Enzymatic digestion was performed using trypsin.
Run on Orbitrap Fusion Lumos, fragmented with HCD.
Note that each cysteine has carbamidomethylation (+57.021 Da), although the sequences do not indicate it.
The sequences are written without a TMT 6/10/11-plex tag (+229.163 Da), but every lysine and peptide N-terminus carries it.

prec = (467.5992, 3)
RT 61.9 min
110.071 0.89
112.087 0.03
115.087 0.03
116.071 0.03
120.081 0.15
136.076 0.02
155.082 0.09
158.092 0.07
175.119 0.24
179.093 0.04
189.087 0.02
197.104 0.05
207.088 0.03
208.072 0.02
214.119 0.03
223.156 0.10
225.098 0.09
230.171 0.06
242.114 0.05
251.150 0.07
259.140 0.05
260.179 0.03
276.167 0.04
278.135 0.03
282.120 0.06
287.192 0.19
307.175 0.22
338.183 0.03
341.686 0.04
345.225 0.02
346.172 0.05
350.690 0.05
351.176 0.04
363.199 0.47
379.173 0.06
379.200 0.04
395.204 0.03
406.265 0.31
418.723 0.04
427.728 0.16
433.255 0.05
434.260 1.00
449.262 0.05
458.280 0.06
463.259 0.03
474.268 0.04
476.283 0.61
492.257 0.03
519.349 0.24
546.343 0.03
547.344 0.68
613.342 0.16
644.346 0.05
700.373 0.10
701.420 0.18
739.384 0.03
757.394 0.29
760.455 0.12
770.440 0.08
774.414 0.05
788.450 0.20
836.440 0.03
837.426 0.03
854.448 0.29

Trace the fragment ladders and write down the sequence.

Taking the precursor at m/z 467.5992 with its charge of 3+, we get a neutral mass of 1399.776 Da.

y ladder as read from the C-terminus, with water plus a proton (19.018) as the base:
y1 175.119: +156.101 = R
y2 276.167: +101.048 = T
y3 363.199: +87.032 = S
y4 476.283: +113.084 = L/I
y5 613.342: +137.059 = H
y6 700.373: +87.031 = S
y7 757.394: +57.021 = G
y8 854.448: +97.054 = P
How far from the last y ion to MH+? 546.34 = a gap of unknown composition

b fragments, read from the N-terminus, starting with one proton (1.007):
b1 287.192: +286.185 = G with the terminal +229.16
b2 434.260: +147.068 = F
b3 547.344: +113.084 = L/I
b5 701.420: +154.076 = a gap that could be G + P
b6 788.450: +87.030 = S

Assigned peptide GFIPGSHISTR, theoretical mass 1399.777 Da. The steps do not tell L from I, so the letters chosen there are not shown by the ladders.

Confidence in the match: near certain, 99%
Explained peaks: immonium H 110.071, immonium R-NH3 112.087, immonium F 120.081, int PG 155.082, y1-NH3+ 158.092, y1+ 175.119, int ST 189.087, int SH-CO 197.104, int SH-H2O 207.088, int HI-CO 223.156, int SH 225.098, whole tag 230.171, int PGS 242.114, int HI 251.150, y2-NH3+ 259.140, y2+ 276.167, int GSH 282.120, b1+ 287.192, y5++ 307.175, int SHI 338.183, y6-H2O++ 341.686, y3-NH3+ 346.172, y6++ 350.690, y3+ 363.199, int PGSH 379.173, y7++ 379.200, int GSHI 395.204, a2+ 406.265, y8-H2O++ 418.723, y8++ 427.728, b2+ 434.260, b7++ 463.259, y4+ 476.283, int PGSHI 492.257, a3+ 519.349, b3+ 547.344, y5+ 613.342, y6+ 700.373, b5+ 701.420, y7-H2O+ 739.384, y7+ 757.394, a6+ 760.455, b6-H2O+ 770.440, b6+ 788.450, y8-H2O+ 836.440, y8-NH3+ 837.426, y8+ 854.448